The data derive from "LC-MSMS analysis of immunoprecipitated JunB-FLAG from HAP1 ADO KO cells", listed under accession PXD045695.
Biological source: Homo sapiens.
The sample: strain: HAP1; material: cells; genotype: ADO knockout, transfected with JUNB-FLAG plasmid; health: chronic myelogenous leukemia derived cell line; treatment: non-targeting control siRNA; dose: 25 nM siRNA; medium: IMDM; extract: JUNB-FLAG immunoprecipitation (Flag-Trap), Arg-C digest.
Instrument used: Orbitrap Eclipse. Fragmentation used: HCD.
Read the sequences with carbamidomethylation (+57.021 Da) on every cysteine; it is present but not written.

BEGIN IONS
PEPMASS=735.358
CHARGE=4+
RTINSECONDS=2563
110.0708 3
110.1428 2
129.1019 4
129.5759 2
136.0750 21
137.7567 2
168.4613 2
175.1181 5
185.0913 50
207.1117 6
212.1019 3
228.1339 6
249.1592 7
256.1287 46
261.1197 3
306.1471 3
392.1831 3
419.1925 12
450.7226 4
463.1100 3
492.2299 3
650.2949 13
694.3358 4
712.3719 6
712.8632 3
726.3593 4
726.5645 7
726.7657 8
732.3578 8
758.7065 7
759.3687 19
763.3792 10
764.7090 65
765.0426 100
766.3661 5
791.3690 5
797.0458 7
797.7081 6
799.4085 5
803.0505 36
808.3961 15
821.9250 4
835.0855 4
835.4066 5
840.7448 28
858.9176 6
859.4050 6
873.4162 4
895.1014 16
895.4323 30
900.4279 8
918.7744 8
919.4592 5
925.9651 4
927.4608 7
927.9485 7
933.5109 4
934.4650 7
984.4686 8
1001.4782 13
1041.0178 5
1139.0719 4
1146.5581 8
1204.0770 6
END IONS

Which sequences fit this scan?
{"[Acetyl]-AAAYLDPNLNHTPNSSTKTHLGTGMER": "99%"}

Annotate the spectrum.
y1 = 175.1181; y4 = 492.2299; y6 = 650.2949; y7 = 763.3792; y8 = 900.4279; y8²⁺ = 450.7226; y9 = 1001.4782; y15²⁺ = 808.3961; y16²⁺ = 858.9176; y17²⁺ = 927.4608; y18²⁺ = 984.4686; y19²⁺ = 1041.0178; y19³⁺ = 694.3358; y20³⁺ = 732.3578; y21²⁺ = 1146.5581; y21³⁺ = 764.7090; y22²⁺ = 1204.0770; y22³⁺ = 803.0505; y23³⁺ = 840.7448; y24³⁺ = 895.1014; y25³⁺ = 918.7744; b2 = 185.0913; b3 = 256.1287; b4 = 419.1925; b24³⁺ = 835.4066; a3 = 228.1339; internal PN = 212.1019; internal AAY = 306.1471; internal YLD = 392.1831; imm(H) = 110.0708; imm(Y) = 136.0750; y21³⁺+i = 765.0426; y24³⁺+i = 895.4323

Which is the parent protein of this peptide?
Focal adhesion kinase 1 (PTK2, Q05397), residues 2 to 28.